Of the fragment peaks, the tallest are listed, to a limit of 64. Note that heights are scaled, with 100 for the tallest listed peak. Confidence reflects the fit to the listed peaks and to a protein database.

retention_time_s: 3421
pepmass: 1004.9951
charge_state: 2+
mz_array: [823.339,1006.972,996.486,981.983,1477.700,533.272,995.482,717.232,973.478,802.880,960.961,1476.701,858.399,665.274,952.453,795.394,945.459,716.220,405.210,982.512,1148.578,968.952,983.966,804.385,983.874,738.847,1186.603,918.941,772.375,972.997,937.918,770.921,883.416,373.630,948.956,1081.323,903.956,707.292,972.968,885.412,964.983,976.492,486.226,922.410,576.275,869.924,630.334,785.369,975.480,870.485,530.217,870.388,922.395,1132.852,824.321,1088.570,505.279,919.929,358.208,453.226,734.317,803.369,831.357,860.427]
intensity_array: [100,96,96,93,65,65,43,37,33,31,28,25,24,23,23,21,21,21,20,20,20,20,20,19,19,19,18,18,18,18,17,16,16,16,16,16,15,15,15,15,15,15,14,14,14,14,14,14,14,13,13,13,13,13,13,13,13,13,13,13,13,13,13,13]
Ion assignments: 823.339 y7 | 996.486 p-NH3²⁺ | 533.272 b4 | 802.880 y14²⁺ | 1476.701 y13 | 858.399 y15-NH3²⁺ | 665.274 y5 | 405.210 b3 | 1148.578 y10 | 738.847 y13²⁺ | 922.410 y8 | 630.334 b5 | 505.279 a4
Rank 1: YLQQPGC(pam)LLVGTNM(ox)DNR
ID confidence: good, 90%
Elemental formula: C84H137N25O28S2
Calculated mass: 2007.9506 Da
Error: +12.4 ppm
Share of listed intensity explained: 30%
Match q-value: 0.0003
Species: Homo sapiens
Order not fixed by the main ion series: Y1-Q3, G6-C7, G11-T12, N13-R17

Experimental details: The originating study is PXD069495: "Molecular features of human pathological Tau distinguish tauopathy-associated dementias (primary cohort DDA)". In terms of species, the sample is from Homo sapiens. The digest was prepared with trypsin. Instrument = timsTOF Pro.